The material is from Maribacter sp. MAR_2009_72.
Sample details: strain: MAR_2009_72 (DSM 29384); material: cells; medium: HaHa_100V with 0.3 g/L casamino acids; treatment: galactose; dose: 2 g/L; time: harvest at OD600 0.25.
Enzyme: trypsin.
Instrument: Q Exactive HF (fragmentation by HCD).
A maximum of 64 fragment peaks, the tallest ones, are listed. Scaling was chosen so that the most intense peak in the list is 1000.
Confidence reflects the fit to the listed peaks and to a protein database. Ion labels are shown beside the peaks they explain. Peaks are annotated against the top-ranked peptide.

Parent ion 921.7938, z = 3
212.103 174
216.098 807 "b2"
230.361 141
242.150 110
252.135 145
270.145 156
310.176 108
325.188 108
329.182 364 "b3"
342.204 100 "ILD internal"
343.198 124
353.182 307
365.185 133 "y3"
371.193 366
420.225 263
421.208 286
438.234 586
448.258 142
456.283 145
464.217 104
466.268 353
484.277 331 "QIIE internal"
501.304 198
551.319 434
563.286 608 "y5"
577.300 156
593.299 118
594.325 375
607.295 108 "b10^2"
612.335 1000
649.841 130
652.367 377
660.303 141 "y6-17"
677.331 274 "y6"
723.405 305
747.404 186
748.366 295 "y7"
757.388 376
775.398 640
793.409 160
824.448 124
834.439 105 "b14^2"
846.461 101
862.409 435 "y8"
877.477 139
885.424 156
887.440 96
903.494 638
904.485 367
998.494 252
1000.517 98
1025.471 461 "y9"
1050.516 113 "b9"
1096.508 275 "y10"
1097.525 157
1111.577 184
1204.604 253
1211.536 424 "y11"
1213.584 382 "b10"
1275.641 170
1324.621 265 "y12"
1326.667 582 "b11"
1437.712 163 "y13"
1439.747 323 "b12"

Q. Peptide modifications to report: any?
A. No modifications to list.

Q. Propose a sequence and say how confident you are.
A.
1. SQIIENLDHYIILDAYNANPTSMK 0.99

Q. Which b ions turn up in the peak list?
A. b2, b3, b9, b10, b11, b12 and b14.

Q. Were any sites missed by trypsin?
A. No missed sites.

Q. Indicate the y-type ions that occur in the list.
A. y3, y5, y6, y7, y8, y9, y10, y11, y12 and y13.